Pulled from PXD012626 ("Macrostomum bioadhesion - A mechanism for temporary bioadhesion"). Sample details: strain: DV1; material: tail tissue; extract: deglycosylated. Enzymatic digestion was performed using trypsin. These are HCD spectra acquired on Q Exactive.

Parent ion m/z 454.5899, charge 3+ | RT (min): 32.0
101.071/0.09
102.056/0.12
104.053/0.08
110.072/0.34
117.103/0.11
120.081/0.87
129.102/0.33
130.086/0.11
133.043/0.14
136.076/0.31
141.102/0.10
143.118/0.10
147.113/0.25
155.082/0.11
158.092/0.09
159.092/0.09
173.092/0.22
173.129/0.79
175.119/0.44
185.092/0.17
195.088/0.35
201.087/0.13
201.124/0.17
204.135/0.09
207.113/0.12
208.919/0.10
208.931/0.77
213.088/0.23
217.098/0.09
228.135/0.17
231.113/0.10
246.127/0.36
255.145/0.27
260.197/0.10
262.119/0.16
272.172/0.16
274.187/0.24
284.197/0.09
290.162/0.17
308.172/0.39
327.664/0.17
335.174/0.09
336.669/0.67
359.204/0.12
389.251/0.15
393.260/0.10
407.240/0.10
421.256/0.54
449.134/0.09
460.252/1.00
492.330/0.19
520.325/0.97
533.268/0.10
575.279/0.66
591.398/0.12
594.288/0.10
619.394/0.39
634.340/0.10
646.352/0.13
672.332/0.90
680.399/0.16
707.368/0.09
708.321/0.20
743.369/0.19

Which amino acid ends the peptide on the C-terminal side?
The residue is arginine (R).

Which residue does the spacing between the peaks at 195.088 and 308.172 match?
Observed 113.084, residue mass 113.084, matched to leucine or isoleucine (L/I).

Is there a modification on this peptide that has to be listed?
No reportable modification.

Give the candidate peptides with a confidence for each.
1. HGLIVVAPDTSPR, almost certain

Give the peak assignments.
110.072 immonium H; 158.092 y1-NH3; 175.119 y1; 185.092 int SP; 195.088 b2; 213.088 int PD; 255.145 y2-NH3; 272.172 y2; 284.197 int GLI; 290.162 b3-H2O; 308.172 b3; 327.664 y6-H2O^2; 336.669 y6^2; 359.204 y3; 393.260 a4; 421.256 b4; 460.252 y4; 492.330 a5; 520.325 b5; 575.279 y5; 591.398 a6; 619.394 b6; 672.332 y6; 743.369 y7

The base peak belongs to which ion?
At m/z 460.252 the ion is y4, which denotes the last 4 residues (TSPR), charge 1+.